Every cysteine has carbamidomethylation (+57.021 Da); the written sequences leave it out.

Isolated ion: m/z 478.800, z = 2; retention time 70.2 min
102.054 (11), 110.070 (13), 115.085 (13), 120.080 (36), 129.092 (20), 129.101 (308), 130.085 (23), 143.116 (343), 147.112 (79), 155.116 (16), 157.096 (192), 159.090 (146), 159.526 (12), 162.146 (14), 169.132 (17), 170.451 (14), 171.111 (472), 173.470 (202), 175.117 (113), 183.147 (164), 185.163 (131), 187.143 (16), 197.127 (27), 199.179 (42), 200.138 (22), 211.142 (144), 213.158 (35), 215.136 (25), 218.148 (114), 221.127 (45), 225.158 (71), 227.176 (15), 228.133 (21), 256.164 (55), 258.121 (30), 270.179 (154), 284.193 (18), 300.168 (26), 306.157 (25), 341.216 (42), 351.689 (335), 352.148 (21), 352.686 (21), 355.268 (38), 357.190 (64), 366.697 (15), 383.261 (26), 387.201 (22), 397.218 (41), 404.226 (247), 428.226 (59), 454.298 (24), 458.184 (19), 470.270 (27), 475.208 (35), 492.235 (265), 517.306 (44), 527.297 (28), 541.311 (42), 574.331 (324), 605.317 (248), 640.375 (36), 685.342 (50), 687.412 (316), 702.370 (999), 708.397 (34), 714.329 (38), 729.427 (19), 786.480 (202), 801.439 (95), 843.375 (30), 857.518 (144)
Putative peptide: VAVLGIWAK
Probability correct: 0.99
Chemical formula: C47H77N11O10
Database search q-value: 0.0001
Precursor neutral mass: 955.585 Da
Order taken from the database: none
Ions assigned:
m/z 171.111: b2
m/z 143.116: a2
m/z 574.331: y5
m/z 687.412: y6
m/z 129.101: y1-H2O
m/z 404.226: y3
m/z 786.480: y7
m/z 270.179: b3
m/z 159.090: W immonium
m/z 857.518: y8
m/z 218.148: y2
m/z 147.112: y1
m/z 357.190: internal GIW
m/z 428.226: internal GIWA
m/z 517.306: y4
m/z 341.216: internal AVLG
m/z 355.268: a4
m/z 470.270: internal LGIW
m/z 383.261: b4
m/z 130.085: y1-NH3
m/z 387.201: y3-NH3
m/z 200.138: y2-H2O
m/z 284.193: internal AVL
Another precursor seems to contribute: GVVPLWMR (2+, m/z 479.27): b2 157.096, y1 175.117, b3 256.164, y2 306.157, y3 492.235, y4 605.317, y5 702.370, y6 801.439

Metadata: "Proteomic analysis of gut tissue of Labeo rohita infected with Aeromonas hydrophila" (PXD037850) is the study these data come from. The analysed material came from Labeo rohita. Experimental condition: material: intestine tissue; treatment: vehicle (PBS injection); time: 48 hours post infection. The digest was prepared with trypsin. Measured on Orbitrap Fusion (HCD).